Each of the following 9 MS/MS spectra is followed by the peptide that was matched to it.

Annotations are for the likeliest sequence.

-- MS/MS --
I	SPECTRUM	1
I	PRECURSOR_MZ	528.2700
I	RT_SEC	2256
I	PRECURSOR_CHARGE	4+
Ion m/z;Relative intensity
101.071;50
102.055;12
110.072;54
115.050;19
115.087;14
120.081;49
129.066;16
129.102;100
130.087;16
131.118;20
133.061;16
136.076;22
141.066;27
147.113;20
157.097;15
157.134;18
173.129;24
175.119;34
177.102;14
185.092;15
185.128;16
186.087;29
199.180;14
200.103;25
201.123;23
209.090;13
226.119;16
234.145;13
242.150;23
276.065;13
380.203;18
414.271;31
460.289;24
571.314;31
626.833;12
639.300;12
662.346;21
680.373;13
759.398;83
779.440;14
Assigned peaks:
175.119 → y1 +R
460.289 → y4 +ALT
662.346 → y6 +SD
759.398 → y7 +P
380.203 → y7++
115.050 → b2 +GG
186.087 → b3 +A
200.103 → GAA internal
101.071 → Imm-Q
110.072 → Imm-H
Matches:
  GGAAQLALDKSDSHPSDALTR | 0.90
Cleavages seen: 6 of 20
Protein's organism: Homo sapiens
Residues the ladder does not order: A4-H14, S16-D17, A18-T20

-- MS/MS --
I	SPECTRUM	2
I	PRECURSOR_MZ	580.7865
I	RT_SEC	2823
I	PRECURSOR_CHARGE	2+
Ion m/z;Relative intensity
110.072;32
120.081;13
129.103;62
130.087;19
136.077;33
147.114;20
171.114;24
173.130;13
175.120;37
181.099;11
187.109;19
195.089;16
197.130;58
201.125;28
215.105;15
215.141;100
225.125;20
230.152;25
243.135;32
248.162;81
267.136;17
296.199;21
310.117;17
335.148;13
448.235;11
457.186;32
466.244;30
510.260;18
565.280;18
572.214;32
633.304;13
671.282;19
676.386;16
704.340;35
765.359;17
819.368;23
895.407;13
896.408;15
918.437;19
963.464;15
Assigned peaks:
147.114 → y1 +K
248.162 → y2 +T
510.260 → y4 +FD
704.340 → y6 +GH
819.368 → y7 +D
918.437 → y8 +V
243.135 → b2 +EL
129.103 → y1-H2O
130.087 → y1-NH3
230.152 → y2-H2O
225.125 → b2-H2O
633.304 → b6-H2O
895.407 → b8-H2O
215.141 → a2
187.109 → VD-CO internal
195.089 → GH internal
215.105 → VD internal
310.117 → DGH internal
457.186 → DGHF internal
110.072 → Imm-H
120.081 → Imm-F
896.408 → b8-H2O M+1
Matches:
  ELVDGHFDTK | 0.99
Cleavages seen: 6 of 9
Protein's organism: Homo sapiens
Residues the ladder does not order: E1-L2, G5-H6, F7-D8

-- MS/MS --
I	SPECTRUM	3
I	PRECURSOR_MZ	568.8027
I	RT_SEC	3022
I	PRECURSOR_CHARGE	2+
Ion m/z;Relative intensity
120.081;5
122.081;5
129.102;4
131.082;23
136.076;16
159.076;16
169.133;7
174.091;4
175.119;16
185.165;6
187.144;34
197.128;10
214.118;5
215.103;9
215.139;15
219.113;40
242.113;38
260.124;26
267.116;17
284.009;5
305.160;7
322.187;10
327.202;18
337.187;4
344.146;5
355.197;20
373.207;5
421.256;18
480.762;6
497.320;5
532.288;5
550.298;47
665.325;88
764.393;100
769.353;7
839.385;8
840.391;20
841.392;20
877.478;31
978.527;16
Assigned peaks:
175.119 → y1 +R
322.187 → y2 +F
421.256 → y3 +V
550.298 → y4 +E
665.325 → y5 +D
764.393 → y6 +V
877.478 → y7 +L
978.527 → y8 +T
159.076 → b2 +SA
260.124 → b3 +T
373.207 → b4 +L
305.160 → y2-NH3
532.288 → y4-H2O
480.762 → y8-H2O++
242.113 → b3-H2O
355.197 → b4-H2O
131.082 → a2
187.144 → TL-CO internal
197.128 → TL-H2O internal
215.103 → VD internal
215.139 → TL internal
344.146 → VDE internal
120.081 → Imm-F
Matches:
  SATLVDEVFR | 0.99
Cleavages seen: 8 of 9
Protein's organism: Homo sapiens
Residues the ladder does not order: S1-A2

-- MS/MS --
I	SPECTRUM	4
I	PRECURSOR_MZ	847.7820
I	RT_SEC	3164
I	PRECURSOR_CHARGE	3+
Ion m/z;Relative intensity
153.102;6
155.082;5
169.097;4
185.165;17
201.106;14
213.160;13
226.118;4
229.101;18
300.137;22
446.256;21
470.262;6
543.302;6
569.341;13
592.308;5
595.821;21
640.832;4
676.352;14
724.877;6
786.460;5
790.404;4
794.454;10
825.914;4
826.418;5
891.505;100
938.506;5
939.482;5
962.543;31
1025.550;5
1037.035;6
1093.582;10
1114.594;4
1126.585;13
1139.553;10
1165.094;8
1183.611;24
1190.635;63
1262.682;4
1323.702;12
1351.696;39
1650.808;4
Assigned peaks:
470.262 → y5
794.454 → y8 +PRA
891.505 → y9 +P
446.256 → y9++
962.543 → y10 +A
1093.582 → y11 +M
1190.635 → y12 +P
595.821 → y12++
1165.094 → y24++
213.160 → b2 +IV
569.341 → b5 +AER
938.506 → b9
1126.585 → b11 +ST
1183.611 → b12 +G
592.308 → b12++
640.832 → b13++ +P
1351.696 → b14 +A
676.352 → b14++
724.877 → b15++ +P
790.404 → b16++ +M
825.914 → b17++ +A
185.165 → a2
1323.702 → a14
155.082 → PG internal
169.097 → PA internal
201.106 → PM-CO internal
226.118 → GPA internal
229.101 → PM internal
300.137 → APM internal
826.418 → b17++ M+1
Matches:
  IVAERPGTNSTGPAPMAPPRAPGPLS | 0.99
Cleavages seen: 12 of 25
Protein's organism: Homo sapiens
Residues the ladder does not order: I1-V2, A3-R5, P6-N9, S10-T11, P19-A21, P22-S26

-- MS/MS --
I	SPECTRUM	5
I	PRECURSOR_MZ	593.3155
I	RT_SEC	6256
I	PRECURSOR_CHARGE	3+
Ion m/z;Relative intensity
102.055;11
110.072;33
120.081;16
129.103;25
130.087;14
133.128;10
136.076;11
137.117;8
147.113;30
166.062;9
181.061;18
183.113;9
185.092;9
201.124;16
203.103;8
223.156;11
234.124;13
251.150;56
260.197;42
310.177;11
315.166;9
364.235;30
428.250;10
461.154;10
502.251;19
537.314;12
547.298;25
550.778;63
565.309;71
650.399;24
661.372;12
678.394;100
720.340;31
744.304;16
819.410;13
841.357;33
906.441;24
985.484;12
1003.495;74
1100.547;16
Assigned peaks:
147.113 → y1 +K
260.197 → y2 +L
720.340 → y6
819.410 → y7 +V
906.441 → y8 +S
1003.495 → y9 +P
502.251 → y9++
1100.547 → y10 +P
550.778 → y10++
251.150 → b2 +LH
364.235 → b3 +L
565.309 → b5 +SN
678.394 → b6 +I
129.103 → y1-H2O
130.087 → y1-NH3
985.484 → y9-H2O
547.298 → b5-H2O
661.372 → b6-NH3
223.156 → a2
537.314 → a5
650.399 → a6
183.113 → LS-H2O internal
185.092 → PS internal
201.124 → LS internal
315.166 → LSN internal
428.250 → LSNI internal
461.154 → SEED internal
102.055 → Imm-E
110.072 → Imm-H
Matches:
  LHLSNIPPSVSEEDLK | 0.99
Cleavages seen: 10 of 15
Protein's organism: Homo sapiens
Residues the ladder does not order: L1-H2, S4-N5, S11-D14

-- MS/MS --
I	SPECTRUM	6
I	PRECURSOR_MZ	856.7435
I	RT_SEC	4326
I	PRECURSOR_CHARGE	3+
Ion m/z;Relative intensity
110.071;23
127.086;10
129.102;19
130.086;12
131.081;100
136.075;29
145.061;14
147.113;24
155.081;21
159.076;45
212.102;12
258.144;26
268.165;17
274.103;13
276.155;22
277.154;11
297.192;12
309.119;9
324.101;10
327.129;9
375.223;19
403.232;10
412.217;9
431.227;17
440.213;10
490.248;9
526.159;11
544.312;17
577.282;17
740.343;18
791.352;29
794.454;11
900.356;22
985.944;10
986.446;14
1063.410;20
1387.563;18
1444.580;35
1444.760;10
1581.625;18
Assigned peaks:
147.113 → y1 +K
276.155 → y2 +E
375.223 → y3 +V
490.248 → y4 +D
577.282 → y5 +S
740.343 → y6 +Y
791.352 → y13++
159.076 → b2 +SA
274.103 → b3 +N(+0.98)
129.102 → y1-H2O
130.086 → y1-NH3
258.144 → y2-H2O
131.081 → a2
127.086 → GP-CO internal
155.081 → GP internal
212.102 → PN internal
268.165 → PGL internal
277.154 → LY internal
324.101 → YC(+57.02) internal
327.129 → N(+0.98)GPG internal
431.227 → PGLY internal
526.159 → C(+57.02)YSD internal
544.312 → PGLYL internal
110.071 → Imm-H
136.075 → Imm-Y
Matches:
  SAN(+0.98)GPGLYLIHGPNLYC(+57.02)YSDVEK | 0.90
Cleavages seen: 9 of 22
Protein's organism: Homo sapiens
Residues the ladder does not order: S1-A2, G4-I10, H11-C17

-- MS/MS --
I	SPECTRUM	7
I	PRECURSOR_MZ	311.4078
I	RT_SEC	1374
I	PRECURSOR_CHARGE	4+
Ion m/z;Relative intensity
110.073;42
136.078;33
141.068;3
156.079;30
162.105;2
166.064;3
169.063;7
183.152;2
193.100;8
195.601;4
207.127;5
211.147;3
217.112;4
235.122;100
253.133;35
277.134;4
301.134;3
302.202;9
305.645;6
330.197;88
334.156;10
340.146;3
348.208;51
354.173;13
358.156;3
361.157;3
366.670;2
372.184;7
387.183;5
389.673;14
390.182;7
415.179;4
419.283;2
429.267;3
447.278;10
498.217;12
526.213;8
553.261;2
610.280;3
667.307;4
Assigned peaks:
156.079 → y1 +H
253.133 → y2 +P
195.601 → y3++ +H
553.261 → y4 +Y
277.134 → y4++
610.280 → y5 +G
305.645 → y5++
667.307 → y6 +G
334.156 → y6++
235.122 → b2 +HP
348.208 → b3 +L
447.278 → b4 +V
372.184 → y3-H2O
389.673 → y7-H2O++
217.112 → b2-H2O
330.197 → b3-H2O
429.267 → b4-H2O
207.127 → a2
419.283 → a4
183.152 → PL-CO internal
211.147 → PL internal
301.134 → YH internal
358.156 → GYH internal
415.179 → GGYH internal
110.073 → Imm-H
136.078 → Imm-Y
Matches:
  HPLVEGGYHPH | 0.99
Cleavages seen: 9 of 10
Protein's organism: Homo sapiens
Residues the ladder does not order: H1-P2

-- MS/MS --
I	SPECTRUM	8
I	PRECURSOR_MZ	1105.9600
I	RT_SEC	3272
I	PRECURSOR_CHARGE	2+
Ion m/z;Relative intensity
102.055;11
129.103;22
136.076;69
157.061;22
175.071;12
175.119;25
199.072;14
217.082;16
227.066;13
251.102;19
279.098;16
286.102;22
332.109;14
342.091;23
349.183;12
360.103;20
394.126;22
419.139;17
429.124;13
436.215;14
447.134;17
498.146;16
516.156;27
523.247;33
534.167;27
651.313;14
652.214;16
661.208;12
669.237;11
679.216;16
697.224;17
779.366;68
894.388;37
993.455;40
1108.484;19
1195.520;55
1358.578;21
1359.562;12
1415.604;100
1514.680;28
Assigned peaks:
175.119 → y1 +R
349.183 → y3 +SS
436.215 → y4 +S
523.247 → y5 +S
651.313 → y6 +Q
779.366 → y7 +Q
894.388 → y8 +D
993.455 → y9 +V
1108.484 → y10 +D
1195.520 → y11 +S
1358.578 → y12 +Y
1415.604 → y13 +G
1514.680 → y14 +V
175.071 → b2 +SS
419.139 → b4 +ED
534.167 → b5 +D
697.224 → b6 +Y
157.061 → b2-H2O
286.102 → b3-H2O
516.156 → b5-H2O
679.216 → b6-H2O
669.237 → a6
199.072 → SE-H2O internal
217.082 → SE internal
251.102 → YS internal
279.098 → DY internal
332.109 → SED internal
342.091 → EDD-H2O internal
360.103 → EDD internal
394.126 → DDY internal
447.134 → SEDD internal
102.055 → Imm-E
136.076 → Imm-Y
Matches:
  SSEDDYVGYSDVDQQSSSSR | 0.90
Cleavages seen: 16 of 19
Protein's organism: Homo sapiens
Residues the ladder does not order: E3-D4

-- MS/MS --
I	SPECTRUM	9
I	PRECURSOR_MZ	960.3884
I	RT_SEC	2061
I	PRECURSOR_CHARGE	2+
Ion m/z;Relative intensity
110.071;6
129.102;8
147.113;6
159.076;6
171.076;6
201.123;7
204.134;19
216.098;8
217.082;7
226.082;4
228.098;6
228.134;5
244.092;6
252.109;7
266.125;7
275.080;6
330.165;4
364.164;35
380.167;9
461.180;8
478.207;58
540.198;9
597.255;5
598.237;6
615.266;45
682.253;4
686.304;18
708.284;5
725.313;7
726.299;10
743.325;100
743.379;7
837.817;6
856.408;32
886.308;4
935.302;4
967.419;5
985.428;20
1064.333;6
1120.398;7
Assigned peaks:
147.113 → y1 +K
204.134 → y2 +G
364.164 → y3 +C(+57.02)
478.207 → y4 +N
615.266 → y5 +H
686.304 → y6 +A
743.325 → y7 +G
856.408 → y8 +I
129.102 → y1-H2O
461.180 → y4-NH3
598.237 → y5-NH3
726.299 → y7-NH3
216.098 → NE-CO internal
217.082 → TD internal
226.082 → NE-H2O internal
228.134 → IN internal
244.092 → NE internal
252.109 → HN internal
266.125 → GAH internal
275.080 → NC(+57.02) internal
330.165 → TDI internal
380.167 → GAHN internal
110.071 → Imm-H
Matches:
  (+42.01)-C(+57.02)TDINEC(+57.02)EIGAHNC(+57.02)GK | 0.99
Cleavages seen: 8 of 15
Protein's organism: Homo sapiens
Residues the ladder does not order: C1-E8

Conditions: Sample: Homo sapiens. The experiment used HCD for fragmentation.